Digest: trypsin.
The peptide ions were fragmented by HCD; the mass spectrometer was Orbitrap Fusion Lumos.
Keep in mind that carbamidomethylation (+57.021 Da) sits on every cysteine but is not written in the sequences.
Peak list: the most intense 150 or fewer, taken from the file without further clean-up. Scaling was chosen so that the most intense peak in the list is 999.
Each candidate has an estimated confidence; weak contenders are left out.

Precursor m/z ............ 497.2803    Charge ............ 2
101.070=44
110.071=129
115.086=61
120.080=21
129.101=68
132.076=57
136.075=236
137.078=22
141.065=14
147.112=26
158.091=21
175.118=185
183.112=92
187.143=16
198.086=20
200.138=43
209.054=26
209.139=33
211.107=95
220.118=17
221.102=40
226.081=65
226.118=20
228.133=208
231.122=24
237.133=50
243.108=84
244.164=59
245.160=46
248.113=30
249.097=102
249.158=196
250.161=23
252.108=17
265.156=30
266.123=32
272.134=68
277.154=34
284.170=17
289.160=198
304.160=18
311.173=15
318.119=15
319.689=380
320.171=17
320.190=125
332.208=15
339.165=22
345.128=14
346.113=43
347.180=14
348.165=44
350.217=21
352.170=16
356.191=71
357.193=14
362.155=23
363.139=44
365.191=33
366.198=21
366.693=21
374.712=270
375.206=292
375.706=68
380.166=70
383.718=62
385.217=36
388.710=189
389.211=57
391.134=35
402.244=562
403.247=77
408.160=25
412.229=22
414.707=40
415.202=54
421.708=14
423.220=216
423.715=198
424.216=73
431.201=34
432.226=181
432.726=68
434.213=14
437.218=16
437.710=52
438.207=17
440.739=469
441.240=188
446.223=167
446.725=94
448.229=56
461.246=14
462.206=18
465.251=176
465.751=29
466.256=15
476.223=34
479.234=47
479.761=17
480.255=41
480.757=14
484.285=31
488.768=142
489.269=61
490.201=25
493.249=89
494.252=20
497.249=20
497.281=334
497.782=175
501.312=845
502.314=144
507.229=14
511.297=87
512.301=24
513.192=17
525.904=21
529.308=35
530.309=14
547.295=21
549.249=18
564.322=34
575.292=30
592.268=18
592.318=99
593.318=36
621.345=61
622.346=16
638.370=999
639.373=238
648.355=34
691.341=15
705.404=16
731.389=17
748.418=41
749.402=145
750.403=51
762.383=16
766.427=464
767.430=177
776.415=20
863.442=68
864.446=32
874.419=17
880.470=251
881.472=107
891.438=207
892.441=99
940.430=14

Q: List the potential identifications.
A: INQHVINR
P(correct): 0.99
Next best: nothing close

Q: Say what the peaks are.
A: 101.07 [imm Q], 110.07 [imm H], 158.09 [y1-NH3], 175.12 [y1], 200.14 [a2], 209.14 [internal HV-CO], 211.11 [b2-NH3], 228.13 [b2], 237.13 [internal HV], 243.11 [internal NQ], 266.12 [internal QH], 272.13 [y2-NH3], 289.16 [y2], 311.17 [y5-NH3²⁺], 319.69 [y5²⁺], 320.19 [y5²⁺ isotope], 339.17 [b3-NH3], 350.22 [internal HVI], 356.19 [b3], 357.19 [b3 isotope], 365.19 [internal QHV], 375.21 [y6-NH3²⁺], 375.71 [y6-NH3²⁺ isotope], 380.17 [internal NQH], 383.72 [y6²⁺], 385.22 [y3-NH3], 402.24 [y3], 403.25 [y3 isotope], 432.23 [y7-NH3²⁺], 432.73 [y7-NH3²⁺ isotope], 440.74 [y7²⁺], 441.24 [y7²⁺ isotope], 465.25 [a4], 466.26 [a4 isotope], 476.22 [b4-NH3], 479.23 [internal NQHV], 484.29 [y4-NH3], 488.77 [p-NH3²⁺], 489.27 [p-NH3²⁺ isotope], 493.25 [b4], 494.25 [b4 isotope], 497.28 [p²⁺], 497.78 [p²⁺ isotope], 501.31 [y4], 502.31 [y4 isotope], 564.32 [a5], 575.29 [b5-NH3], 592.32 [b5], 593.32 [b5 isotope], 621.35 [y5-NH3], 622.35 [y5-NH3 isotope], 638.37 [y5], 639.37 [y5 isotope], 705.40 [b6], 749.40 [y6-NH3], 750.40 [y6-NH3 isotope], 766.43 [y6], 767.43 [y6 isotope], 863.44 [y7-NH3], 864.45 [y7-NH3 isotope], 880.47 [y7], 881.47 [y7 isotope]